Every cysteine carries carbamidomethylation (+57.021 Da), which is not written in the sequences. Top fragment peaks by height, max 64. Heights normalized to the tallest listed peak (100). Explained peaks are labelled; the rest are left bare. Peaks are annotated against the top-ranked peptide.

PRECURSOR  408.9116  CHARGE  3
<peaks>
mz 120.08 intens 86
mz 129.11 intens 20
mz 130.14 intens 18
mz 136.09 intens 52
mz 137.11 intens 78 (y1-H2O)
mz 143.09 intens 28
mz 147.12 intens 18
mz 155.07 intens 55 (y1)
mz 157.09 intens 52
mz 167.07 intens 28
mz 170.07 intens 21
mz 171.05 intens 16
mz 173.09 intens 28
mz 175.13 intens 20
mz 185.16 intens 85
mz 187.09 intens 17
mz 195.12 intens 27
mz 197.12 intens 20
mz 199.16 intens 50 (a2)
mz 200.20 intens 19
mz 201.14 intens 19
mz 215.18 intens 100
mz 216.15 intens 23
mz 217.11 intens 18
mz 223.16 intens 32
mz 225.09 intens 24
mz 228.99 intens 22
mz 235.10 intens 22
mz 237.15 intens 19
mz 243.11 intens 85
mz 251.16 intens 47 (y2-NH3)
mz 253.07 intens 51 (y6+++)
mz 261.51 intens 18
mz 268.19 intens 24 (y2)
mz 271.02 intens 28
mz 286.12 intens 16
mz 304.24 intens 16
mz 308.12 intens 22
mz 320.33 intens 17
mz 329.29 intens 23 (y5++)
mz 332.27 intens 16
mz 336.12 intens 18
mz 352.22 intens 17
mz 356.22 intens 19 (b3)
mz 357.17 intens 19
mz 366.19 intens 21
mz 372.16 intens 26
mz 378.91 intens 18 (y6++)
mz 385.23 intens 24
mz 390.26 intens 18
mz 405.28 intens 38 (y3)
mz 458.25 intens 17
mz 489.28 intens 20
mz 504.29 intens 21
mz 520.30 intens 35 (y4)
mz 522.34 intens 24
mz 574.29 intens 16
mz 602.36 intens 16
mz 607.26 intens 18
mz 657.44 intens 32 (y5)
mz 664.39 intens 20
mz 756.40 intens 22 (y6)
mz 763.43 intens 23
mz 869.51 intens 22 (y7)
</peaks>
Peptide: ILELVHDHLK[Label:13C(6)15N(2)]
Confidence: near certain
Molecular formula: C50[13C]6H93N13[15N]2O15
Monoisotopic mass: 1223.7118 Da
Precursor mass error: +1.0 ppm
Share of listed intensity explained: 27%
Stretches of unproven order: I1-E3

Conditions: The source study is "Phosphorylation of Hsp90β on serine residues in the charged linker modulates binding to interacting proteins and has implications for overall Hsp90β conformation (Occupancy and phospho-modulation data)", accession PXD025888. Material from Homo sapiens was analysed. What were the spectra measured on? Orbitrap Fusion. MS2 resolution: low (0.5 m/z tolerance).